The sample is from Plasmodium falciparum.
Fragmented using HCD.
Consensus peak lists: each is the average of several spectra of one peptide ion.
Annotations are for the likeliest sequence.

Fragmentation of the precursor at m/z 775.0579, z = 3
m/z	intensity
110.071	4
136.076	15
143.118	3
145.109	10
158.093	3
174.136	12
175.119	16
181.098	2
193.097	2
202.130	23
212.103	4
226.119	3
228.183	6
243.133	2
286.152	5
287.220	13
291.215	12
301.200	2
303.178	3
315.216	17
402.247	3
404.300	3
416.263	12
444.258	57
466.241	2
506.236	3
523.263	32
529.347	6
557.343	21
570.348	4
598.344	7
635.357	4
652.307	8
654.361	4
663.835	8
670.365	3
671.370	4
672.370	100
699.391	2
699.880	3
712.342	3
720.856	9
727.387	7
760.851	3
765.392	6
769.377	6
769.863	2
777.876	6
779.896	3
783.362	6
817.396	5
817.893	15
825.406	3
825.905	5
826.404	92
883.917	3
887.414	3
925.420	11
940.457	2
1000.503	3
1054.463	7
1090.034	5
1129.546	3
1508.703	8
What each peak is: y1 175.119, y2 303.178, y3 466.241, y4 523.263, y5 652.307, y6 765.392, y7 925.420, y8 1054.463, y9^2+ 663.835, y10^2+ 720.856, y11^2+ 777.876, y12^2+ 826.404, y13^2+ 883.917, y14^2+ 940.457, b1 202.130, b2 315.216, b3 444.258, b4 557.343, b5 672.370, b9^2+ 635.357, b10^2+ 699.880, b11^2+ 779.896, y1-NH3 158.093, y2-NH3 286.152, y4-NH3 506.236, y10-NH3^2+ 712.342, y12-H2O^2+ 817.396, y12-NH3^2+ 817.893, b5-H2O 654.361, a1 174.136, a2 287.220, a3 416.263, a4 529.347, precursor-NH3^3+ 769.377, internal PN 212.103, internal LE 243.133, internal K(itraq4)E 402.247, internal PNNK(itraq4) 598.344, internal PNNK(itraq4)E 727.387, internal PNNK(itraq4)EC(cam) 887.414, immonium Y 136.076, cleaved tag 145.109
Best match: (itraq4)-GLELDPNNK(itraq4)EC(cam)LEGYQR
Estimated probability: 0.99
Other candidates: -
Mods: an iTRAQ 4-plex tag on the N-terminus, an iTRAQ 4-plex tag on K9 and carbamidomethylation on C11; Matched intensity: 87%; Bond coverage: 16 of 16; From protein: Hsp70-Hsp90 organising protein (HOP, Q8ILC1); Taxon: Plasmodium falciparum; Stretches of unproven order: none